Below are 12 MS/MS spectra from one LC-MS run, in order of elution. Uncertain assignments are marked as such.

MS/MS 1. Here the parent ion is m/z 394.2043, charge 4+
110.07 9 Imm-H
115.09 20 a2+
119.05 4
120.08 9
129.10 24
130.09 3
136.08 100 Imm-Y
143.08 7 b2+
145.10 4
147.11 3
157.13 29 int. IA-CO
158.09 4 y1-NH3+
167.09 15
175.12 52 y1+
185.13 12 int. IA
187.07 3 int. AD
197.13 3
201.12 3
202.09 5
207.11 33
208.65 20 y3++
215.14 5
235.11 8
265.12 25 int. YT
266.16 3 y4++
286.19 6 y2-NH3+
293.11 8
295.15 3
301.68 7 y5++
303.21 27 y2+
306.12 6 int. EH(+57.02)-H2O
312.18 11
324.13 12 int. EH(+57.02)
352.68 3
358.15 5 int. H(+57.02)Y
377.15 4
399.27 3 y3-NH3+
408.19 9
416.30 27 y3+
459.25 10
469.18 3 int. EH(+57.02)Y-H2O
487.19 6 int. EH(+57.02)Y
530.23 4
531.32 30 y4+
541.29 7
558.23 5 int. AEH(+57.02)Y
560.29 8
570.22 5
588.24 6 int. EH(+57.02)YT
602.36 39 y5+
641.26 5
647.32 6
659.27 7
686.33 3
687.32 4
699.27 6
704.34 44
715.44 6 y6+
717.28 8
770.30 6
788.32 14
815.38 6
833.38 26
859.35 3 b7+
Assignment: AAEH(+57.02)YTEIADIKR - long shot, 30%; else AAEHYTE(+57.02)IADIKR - long shot, 15%; else (+57.02)-AAEHYTEIADIKR - long shot, 15%; else AAE(+57.02)HYTEIADIKR - long shot, 15%

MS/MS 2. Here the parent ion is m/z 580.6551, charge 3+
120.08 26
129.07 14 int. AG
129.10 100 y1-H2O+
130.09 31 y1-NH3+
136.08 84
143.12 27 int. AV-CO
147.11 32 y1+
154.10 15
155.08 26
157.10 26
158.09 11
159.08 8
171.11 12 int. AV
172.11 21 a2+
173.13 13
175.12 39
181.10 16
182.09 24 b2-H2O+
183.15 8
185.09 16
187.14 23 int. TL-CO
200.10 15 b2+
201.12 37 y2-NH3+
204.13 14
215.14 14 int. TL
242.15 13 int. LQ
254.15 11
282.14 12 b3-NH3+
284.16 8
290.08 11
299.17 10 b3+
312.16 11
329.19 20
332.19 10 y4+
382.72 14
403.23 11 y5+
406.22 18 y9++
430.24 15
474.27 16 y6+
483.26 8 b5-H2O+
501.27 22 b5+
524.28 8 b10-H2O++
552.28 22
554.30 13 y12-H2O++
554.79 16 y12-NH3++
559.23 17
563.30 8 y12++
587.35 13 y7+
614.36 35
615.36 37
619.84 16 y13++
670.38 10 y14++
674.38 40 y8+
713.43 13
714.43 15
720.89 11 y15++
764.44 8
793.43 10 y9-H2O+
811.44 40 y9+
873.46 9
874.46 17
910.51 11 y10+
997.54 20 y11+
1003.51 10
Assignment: QAVTTLQSVHSLAAGGAK picked at isotope +1 - near certain, 99%
Cleavages seen: 14 of 17
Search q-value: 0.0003

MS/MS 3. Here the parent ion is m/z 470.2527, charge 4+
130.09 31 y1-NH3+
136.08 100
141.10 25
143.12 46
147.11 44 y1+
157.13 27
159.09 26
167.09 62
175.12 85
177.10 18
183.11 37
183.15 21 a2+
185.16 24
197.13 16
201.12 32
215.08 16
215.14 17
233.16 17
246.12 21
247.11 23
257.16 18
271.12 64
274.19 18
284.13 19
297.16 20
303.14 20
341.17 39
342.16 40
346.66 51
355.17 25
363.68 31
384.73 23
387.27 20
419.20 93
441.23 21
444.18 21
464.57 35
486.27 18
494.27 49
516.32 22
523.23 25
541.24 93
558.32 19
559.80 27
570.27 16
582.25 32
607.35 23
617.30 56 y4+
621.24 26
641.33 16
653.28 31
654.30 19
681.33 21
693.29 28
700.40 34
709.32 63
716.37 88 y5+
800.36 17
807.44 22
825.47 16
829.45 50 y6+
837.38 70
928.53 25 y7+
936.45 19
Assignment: IPGRDDPAQVIVFH(+57.02)EK - long shot, 25%; else IPGRDDPAQVIVFHE(+57.02)K - long shot, 10%

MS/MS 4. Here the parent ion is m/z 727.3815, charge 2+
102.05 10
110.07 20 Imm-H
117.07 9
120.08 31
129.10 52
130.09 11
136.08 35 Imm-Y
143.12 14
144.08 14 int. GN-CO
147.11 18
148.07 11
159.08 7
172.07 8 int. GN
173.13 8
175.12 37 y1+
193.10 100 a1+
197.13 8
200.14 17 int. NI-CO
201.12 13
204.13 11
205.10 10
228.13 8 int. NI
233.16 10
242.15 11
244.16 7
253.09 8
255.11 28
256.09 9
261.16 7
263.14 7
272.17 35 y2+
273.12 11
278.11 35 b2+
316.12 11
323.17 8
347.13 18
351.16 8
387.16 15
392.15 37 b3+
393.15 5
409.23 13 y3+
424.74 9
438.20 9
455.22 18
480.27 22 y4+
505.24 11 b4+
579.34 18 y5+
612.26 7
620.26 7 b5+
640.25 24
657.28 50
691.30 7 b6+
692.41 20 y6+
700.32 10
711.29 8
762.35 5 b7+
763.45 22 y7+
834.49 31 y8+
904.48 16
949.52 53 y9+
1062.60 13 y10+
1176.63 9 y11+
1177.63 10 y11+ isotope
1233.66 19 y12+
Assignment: (+57.02)-YGNIDAALVAHPR - very likely, 90%
Cleavages seen: 12 of 12
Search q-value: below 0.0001

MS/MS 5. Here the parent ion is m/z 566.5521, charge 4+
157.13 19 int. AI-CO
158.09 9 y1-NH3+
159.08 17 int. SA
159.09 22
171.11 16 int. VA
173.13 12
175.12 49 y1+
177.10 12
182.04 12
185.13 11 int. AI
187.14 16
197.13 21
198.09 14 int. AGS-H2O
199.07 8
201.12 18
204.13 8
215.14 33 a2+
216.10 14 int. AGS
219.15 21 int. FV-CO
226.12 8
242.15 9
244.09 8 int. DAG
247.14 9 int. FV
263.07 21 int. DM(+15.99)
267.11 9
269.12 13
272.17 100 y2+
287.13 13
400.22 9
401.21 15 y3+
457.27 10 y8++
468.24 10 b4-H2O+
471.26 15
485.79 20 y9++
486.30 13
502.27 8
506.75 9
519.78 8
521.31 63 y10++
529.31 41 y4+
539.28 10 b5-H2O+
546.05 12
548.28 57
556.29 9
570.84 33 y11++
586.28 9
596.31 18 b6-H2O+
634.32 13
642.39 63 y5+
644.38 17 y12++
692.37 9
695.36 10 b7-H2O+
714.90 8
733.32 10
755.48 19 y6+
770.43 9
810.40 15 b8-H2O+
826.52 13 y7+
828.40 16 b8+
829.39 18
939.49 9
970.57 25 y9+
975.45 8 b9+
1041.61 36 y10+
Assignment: EIKDAGVDM(+15.99)FVAGSAILKEPR picked at isotope +1 - near certain, 99%
Cleavages seen: 13 of 20
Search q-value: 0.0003

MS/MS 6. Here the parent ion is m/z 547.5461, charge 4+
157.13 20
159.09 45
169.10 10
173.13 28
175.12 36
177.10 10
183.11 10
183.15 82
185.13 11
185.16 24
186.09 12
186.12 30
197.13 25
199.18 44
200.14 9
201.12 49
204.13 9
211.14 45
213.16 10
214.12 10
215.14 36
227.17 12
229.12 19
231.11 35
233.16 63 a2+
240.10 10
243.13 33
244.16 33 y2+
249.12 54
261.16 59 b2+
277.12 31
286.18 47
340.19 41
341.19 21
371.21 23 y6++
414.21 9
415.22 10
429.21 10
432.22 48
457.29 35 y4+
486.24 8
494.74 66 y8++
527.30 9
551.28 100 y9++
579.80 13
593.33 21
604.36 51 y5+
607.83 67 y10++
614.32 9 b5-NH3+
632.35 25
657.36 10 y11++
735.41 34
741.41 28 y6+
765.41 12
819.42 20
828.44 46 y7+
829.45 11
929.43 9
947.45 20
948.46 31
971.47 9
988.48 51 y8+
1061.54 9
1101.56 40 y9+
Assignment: FLLEQGANVILC(+57.02)SHFGRPK picked at isotope +1 - near certain, 99%
Cleavages seen: 10 of 18
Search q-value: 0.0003

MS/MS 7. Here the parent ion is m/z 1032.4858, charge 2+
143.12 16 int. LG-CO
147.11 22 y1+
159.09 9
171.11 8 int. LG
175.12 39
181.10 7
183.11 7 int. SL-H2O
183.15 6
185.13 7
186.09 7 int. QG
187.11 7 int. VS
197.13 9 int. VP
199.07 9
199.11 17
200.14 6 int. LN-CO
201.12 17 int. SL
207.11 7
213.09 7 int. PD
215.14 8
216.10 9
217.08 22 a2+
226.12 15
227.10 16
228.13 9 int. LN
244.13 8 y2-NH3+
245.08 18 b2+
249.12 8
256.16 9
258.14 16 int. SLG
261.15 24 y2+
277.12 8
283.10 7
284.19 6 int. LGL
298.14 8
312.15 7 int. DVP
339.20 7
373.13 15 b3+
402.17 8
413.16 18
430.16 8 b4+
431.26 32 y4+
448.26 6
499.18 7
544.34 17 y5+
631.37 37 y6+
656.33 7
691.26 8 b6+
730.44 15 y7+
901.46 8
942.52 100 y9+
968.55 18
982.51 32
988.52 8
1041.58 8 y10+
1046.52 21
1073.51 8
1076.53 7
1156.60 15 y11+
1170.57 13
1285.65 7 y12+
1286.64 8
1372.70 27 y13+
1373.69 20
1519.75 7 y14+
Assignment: DEQGNFSEDVPDVSLGLNK picked at isotope +1 - near certain, 99%
Cleavages seen: 15 of 18
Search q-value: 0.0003

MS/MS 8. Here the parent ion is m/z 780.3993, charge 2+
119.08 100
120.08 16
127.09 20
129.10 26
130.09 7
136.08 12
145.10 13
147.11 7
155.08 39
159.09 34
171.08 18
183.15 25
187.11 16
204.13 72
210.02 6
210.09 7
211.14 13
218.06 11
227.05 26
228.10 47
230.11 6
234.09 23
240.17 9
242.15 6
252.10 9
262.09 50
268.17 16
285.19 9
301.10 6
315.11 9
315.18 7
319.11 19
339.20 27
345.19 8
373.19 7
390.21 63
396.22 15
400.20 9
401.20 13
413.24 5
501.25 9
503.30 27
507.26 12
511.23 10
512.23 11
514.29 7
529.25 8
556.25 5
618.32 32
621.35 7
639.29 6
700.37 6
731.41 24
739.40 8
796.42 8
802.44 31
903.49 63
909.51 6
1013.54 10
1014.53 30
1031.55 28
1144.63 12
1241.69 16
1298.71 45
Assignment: none found

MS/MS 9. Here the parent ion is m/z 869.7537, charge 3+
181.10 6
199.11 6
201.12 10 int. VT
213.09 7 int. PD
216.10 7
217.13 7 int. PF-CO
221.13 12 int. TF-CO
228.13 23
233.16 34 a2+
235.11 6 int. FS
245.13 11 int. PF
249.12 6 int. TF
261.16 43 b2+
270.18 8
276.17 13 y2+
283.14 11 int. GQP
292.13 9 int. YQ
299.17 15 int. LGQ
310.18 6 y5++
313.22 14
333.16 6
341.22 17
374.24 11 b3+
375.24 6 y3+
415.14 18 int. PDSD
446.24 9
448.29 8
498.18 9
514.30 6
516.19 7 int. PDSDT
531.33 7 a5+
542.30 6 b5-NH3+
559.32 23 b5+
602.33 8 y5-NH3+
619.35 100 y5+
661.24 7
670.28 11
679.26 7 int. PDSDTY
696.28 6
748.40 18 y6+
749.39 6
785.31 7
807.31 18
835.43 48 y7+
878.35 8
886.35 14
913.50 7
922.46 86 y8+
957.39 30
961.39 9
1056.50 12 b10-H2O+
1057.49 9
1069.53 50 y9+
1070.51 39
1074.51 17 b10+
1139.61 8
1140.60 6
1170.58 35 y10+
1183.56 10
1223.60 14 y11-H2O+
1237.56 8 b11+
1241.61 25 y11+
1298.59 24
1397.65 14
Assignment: FLLGQPDSDTYQATFSSEPFVTR picked at isotope +1 - near certain, 99%
Cleavages seen: 14 of 22
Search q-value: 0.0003

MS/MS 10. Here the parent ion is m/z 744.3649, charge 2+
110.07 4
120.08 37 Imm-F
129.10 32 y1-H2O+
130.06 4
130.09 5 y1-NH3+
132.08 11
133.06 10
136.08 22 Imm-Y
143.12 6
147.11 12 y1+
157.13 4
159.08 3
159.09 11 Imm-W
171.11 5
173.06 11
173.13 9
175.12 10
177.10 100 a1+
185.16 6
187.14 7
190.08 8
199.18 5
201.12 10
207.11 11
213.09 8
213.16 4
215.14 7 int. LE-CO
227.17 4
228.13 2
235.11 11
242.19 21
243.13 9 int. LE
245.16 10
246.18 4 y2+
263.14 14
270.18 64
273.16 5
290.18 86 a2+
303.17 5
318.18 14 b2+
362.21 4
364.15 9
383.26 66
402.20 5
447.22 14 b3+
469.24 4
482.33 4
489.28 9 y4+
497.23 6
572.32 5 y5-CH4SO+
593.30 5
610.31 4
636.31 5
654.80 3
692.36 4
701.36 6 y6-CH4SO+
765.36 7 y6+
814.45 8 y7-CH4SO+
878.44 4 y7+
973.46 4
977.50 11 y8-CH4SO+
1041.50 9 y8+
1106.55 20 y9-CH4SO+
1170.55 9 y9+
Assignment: (+57.02)-FLEYLEM(+15.99)GWVK - likely, 70%

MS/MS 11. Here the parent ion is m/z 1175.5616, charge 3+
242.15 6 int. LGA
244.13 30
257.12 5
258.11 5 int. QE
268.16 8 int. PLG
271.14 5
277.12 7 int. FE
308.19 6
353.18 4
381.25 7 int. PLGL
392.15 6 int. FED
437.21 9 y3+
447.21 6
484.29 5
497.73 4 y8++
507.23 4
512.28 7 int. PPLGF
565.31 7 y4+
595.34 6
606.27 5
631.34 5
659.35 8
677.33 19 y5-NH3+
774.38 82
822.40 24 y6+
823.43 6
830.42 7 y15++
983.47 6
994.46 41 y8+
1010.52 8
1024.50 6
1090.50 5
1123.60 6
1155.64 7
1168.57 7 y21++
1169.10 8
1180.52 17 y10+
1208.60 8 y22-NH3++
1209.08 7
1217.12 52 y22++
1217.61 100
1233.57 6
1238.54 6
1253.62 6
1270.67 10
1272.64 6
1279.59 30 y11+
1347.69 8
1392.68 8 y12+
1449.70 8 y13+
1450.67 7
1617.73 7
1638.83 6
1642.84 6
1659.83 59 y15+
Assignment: MAFEDELGAQPPLGFFDPLGLVADGDQEKFDR - very likely, 90%
Cleavages seen: 11 of 31
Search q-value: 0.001

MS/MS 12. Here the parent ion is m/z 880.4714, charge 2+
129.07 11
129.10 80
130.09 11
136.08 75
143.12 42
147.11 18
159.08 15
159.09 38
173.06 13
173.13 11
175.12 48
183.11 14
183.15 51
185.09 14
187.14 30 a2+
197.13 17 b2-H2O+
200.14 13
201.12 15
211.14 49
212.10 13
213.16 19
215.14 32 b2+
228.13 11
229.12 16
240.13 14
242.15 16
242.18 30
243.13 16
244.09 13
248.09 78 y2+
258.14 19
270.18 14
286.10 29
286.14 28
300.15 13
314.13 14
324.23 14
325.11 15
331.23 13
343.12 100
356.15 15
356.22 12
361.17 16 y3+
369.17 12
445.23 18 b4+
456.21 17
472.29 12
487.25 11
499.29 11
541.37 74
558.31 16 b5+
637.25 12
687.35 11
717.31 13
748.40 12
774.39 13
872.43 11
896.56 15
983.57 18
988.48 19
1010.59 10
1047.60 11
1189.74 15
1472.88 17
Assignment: ITTELIEIISGASALD(+57.02)G - toss-up, 40%

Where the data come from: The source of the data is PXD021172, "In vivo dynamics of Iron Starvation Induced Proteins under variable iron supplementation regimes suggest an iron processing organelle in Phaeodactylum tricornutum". The specimen is from Phaeodactylum tricornutum. Cells grown in Mf medium, then 3 days iron-deficient ± 1 µM Ga(III)-DFCH; sonication with digitonin, acetone precipitation, trypsin digestion, ZipTip desalting; nanoLC C18 50 cm, 2 h gradient, Q Exactive Plus, HCD Top20 DDA. Sample details: material: cells. Digested with trypsin. The mass spectrometer was Q Exactive Plus.